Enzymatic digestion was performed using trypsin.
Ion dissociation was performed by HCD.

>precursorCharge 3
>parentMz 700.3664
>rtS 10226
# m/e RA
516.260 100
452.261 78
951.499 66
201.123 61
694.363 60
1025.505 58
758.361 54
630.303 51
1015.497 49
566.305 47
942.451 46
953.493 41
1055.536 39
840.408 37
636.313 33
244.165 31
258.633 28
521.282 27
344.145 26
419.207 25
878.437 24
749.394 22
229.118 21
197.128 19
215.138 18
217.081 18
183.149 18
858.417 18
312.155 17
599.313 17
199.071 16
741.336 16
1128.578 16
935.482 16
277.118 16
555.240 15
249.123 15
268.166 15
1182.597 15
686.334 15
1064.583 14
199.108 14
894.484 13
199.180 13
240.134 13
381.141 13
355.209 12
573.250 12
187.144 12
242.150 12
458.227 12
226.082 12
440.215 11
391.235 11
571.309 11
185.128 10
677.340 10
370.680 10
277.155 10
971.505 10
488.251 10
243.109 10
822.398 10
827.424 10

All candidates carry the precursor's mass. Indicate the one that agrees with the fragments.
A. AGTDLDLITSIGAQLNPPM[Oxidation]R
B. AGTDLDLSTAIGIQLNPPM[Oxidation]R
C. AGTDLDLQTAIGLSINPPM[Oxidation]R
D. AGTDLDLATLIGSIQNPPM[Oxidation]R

Best fit: D

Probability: 0.99
Peaks accounted for:
- y4^2, 258.633
- int DLD, 344.145
- y3-64, 355.209
- y3, 419.207
- b5-18, 440.215
- y4-64, 452.261
- b5, 458.227
- y4, 516.260
- b6-18, 555.240
- y5-64, 566.305
- b6, 573.250
- y5, 630.303
- b7, 686.334
- prec-18^3, 694.363
- y6-17, 741.336
- y6, 758.361
- b9-18, 840.408
- b9, 858.417
- y8-64, 894.484
- y17^2, 935.482
- y9-64, 951.499
- b10-18, 953.493
- b10, 971.505
- y9, 1015.497
- y10-64, 1064.583
- y10, 1128.578